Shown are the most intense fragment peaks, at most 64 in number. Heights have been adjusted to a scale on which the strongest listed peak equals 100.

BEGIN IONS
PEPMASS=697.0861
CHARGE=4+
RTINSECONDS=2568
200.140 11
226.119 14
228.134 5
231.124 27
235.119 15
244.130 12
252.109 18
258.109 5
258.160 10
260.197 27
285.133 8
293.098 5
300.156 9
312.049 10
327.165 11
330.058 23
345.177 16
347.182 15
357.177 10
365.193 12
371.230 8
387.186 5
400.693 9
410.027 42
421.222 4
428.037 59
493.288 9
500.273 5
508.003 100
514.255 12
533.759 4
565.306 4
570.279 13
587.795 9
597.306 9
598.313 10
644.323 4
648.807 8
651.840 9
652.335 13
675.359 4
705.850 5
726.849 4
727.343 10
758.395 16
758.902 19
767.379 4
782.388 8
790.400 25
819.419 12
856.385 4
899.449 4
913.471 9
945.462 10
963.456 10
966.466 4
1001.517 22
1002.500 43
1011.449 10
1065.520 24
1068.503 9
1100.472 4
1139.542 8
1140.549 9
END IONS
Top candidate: KHNLPHNSLNFVFHGGS[Phospho]GSSAQEIK
Assignment confidence: leaning
Alternative assignments: KHNLPHNSLNFVFHGGSGS[Phospho]SAQEIK (doubtful)
Matched peaks (top candidate):
- 260.197: y2
- 371.230: y3-H2O
- 421.222: b7^2
- 493.288: b4
- 500.273: y4-NH3
- 570.279: y12-H3PO4^2
- 651.840: b11^2
- 652.335: b11^2+i
- 675.359: y6
- 819.419: y8
- 945.462: y10-H3PO4
- 1100.472: y11
- 1139.542: y12-H3PO4
- 1140.549: y12-H3PO4+i

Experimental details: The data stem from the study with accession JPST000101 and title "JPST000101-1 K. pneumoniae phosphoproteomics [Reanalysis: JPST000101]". Taxon: Klebsiella pneumoniae. The digestion used trypsin. Measured on TripleTOF 5600.